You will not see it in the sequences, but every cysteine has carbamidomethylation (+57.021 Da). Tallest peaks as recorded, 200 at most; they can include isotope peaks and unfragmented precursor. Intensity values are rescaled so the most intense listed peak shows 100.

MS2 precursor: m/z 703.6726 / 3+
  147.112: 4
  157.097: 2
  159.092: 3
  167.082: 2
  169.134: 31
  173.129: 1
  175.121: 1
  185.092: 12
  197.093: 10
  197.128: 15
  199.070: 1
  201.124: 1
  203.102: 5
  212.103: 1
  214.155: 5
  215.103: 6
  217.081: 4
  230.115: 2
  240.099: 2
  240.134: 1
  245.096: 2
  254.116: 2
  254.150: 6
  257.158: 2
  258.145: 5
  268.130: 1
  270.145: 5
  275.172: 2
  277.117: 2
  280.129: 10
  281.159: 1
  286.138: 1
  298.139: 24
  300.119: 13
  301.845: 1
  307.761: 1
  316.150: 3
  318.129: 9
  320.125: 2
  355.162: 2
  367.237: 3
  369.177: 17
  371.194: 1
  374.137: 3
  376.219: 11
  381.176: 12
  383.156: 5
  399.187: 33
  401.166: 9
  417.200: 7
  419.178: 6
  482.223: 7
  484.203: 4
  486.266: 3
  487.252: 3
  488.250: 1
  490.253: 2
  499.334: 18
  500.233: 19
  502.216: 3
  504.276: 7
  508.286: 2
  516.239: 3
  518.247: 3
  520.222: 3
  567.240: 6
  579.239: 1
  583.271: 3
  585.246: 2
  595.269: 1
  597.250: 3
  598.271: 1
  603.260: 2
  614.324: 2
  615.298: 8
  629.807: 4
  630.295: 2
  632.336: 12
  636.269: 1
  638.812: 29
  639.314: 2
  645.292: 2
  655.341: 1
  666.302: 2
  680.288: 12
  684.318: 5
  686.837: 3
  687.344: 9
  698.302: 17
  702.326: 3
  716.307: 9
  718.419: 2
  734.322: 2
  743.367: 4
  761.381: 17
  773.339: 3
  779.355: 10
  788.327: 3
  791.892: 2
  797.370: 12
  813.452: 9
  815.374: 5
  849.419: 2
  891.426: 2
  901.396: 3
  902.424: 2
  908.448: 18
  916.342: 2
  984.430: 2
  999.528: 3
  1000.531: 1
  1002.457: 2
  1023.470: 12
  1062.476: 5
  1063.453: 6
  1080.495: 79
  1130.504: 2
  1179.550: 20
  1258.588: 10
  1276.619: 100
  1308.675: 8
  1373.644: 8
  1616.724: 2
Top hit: (ac)-ATTTTDTVPVGDFEQQTQK [confident, 99%]
Modifications: acetylation on the N-terminus
Calculated monoisotopic mass: 2107.9910 Da
Share of listed intensity explained: 65%
Backbone bonds with an ion: 15 of 18
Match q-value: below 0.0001
From protein: SET domain-containing protein (SMACR_05080, A0A8S8ZRL8)
Residues: 2-20
Taxon: Sordaria macrospora
Measured neutral mass: 2107.996 Da
Matched peaks: 147.112 -> y1 +K, 275.172 -> y2 +Q, 376.219 -> y3 +T, 504.276 -> y4 +Q, 632.336 -> y5 +Q, 761.381 -> y6 +E, 908.448 -> y7 +F, 1023.470 -> y8 +D, 1080.495 -> y9 +G, 1276.619 -> y11 +PV, 638.812 -> y11++, 215.103 -> b2 +(ac)-AT, 316.150 -> b3 +T, 417.200 -> b4 +T, 518.247 -> b5 +T, 734.322 -> b7 +DT, 257.158 -> y2-H2O, 258.145 -> y2-NH3, 486.266 -> y4-H2O, 487.252 -> y4-NH3, 614.324 -> y5-H2O, 743.367 -> y6-H2O, 891.426 -> y7-NH3, 1062.476 -> y9-H2O, 629.807 -> y11-H2O++, 630.295 -> y11-NH3++, 197.093 -> b2-H2O, 298.139 -> b3-H2O, 399.187 -> b4-H2O, 500.233 -> b5-H2O, 716.307 -> b7-H2O, 815.374 -> b8-H2O, 490.253 -> a5, 157.097 -> int. VG, 169.134 -> int. VP-CO, 173.129 -> int. TV-CO, 185.092 -> int. TT-H2O, 197.128 -> int. VP, 199.070 -> int. TD-H2O, 201.124 -> int. TV, 203.102 -> int. TT, 212.103 -> int. QT-H2O, 217.081 -> int. TD, 230.115 -> int. QT, 254.150 -> int. PVG, 277.117 -> int. FE, 300.119 -> int. TTD-H2O, 318.129 -> int. TTD, 320.125 -> int. GDF, 369.177 -> int. PVGD, 419.178 -> int. TTTD, 645.292 -> int. PVGDFE, 639.314 -> y11++ iso1

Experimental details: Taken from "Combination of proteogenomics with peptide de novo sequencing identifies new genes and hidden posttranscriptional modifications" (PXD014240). Organism(s): Sordaria macrospora. Peptides were generated by digestion with trypsin.